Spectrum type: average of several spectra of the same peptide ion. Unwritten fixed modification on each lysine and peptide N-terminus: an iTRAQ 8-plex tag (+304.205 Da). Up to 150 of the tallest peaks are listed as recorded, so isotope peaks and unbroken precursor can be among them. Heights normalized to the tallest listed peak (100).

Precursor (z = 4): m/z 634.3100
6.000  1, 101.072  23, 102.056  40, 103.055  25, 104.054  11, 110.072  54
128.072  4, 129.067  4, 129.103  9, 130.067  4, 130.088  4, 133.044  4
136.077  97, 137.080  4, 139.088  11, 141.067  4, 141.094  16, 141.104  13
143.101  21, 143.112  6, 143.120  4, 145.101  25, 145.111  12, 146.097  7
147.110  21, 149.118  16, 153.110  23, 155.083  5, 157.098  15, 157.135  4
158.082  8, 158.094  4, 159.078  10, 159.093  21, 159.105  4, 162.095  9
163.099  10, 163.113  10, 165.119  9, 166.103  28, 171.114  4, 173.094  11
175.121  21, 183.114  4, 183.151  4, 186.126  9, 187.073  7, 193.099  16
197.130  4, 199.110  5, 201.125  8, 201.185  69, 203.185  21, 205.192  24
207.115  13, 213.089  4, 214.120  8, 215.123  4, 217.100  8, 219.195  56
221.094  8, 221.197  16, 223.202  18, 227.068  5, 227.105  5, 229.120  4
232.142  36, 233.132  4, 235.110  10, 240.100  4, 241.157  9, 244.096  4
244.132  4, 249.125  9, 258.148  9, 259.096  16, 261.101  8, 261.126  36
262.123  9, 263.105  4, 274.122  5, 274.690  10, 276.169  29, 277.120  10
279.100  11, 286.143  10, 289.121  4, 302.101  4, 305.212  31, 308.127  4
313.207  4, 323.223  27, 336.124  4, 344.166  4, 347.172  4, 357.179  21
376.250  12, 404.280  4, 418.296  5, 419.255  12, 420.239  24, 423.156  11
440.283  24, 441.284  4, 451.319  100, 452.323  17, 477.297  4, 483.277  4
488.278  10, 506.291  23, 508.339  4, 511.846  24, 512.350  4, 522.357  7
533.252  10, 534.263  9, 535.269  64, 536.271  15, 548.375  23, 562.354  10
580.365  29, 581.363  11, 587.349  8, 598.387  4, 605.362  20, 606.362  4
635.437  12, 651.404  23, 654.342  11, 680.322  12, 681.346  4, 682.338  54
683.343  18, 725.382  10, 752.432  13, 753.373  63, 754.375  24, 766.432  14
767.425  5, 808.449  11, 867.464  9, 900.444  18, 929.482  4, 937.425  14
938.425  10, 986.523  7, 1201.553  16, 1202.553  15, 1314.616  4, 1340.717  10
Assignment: DDFAFEDGLFSGYDAEK, probability 99%
Chemical formula: C101[13C]14H164N24[15N]2O38 | Matched intensity: 35% | Bonds covered: 13 of 16 | From protein: Formate dehydrogenase, nitrate-inducible, major subunit (fdnG, P24183) | Species: Escherichia coli | Order not fixed by the main ion series: E6-G8, F10-S11
Interpreted peaks:
102.056,immonium E
136.077,immonium Y
137.080,immonium Y M+1
286.143,int(DGL)
302.101,int(EDG)
305.212,tag ion
308.127,int(SGY)
336.124,int(GYD)
420.239,b1
423.156,int(SGYD)
451.319,y1
452.323,y1 M+1
535.269,b2
536.271,b2 M+1
562.354,y2-H2O
580.365,y2
581.363,y2 M+1
651.404,y3
654.342,a3
682.338,b3
683.343,b3 M+1
725.382,a4
753.373,b4
754.375,b4 M+1
766.432,y4
767.425,y4 M+1
900.444,b5
929.482,y5
986.523,y6
1201.553,b8
1202.553,b8 M+1
1314.616,b9

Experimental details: Organism(s): Escherichia coli. Spectra were acquired by HCD fragmentation.